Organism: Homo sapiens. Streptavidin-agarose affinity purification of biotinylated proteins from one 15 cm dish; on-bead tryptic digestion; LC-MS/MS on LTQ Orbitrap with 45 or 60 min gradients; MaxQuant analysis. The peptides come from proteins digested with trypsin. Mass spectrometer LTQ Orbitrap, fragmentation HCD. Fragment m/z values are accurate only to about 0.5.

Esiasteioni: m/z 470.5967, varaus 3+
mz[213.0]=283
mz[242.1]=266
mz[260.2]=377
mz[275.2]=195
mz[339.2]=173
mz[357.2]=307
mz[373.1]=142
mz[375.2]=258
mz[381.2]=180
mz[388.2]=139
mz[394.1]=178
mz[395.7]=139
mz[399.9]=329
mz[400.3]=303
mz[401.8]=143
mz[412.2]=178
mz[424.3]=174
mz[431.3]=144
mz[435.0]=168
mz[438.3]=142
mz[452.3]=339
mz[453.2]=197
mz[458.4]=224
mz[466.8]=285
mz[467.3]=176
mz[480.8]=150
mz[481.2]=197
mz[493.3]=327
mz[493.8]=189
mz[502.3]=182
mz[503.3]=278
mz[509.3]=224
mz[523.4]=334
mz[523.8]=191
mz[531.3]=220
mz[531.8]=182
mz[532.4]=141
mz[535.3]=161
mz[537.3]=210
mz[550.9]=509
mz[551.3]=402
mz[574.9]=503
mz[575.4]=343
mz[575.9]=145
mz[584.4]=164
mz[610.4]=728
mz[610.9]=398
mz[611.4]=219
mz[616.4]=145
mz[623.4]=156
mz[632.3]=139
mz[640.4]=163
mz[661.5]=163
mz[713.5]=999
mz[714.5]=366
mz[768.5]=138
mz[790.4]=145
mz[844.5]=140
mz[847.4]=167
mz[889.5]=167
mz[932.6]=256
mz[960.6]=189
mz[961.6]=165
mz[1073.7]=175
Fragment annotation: y3 375.2, y4 503.3, y5 616.4, y6 713.5, y6++ 357.2, y9++ 493.3, y10++ 550.9, y11+++ 399.9, b2 213.0, b11++ 574.9, y6 13C 714.5
Top candidate: (-17.03)-QTPDSGKPLKISR (99%)
PTMs: cyclisation to pyroglutamate on the N-terminus | Formula: C61H104N18O20 | Cleavages seen: 8 of 12 | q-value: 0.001 | From protein: Proliferation marker protein Ki-67 (MKI67, P46013) | Residues: 2948-2960 | Order not shown by the fragments: Q1-T2, S5-K7, S12-R13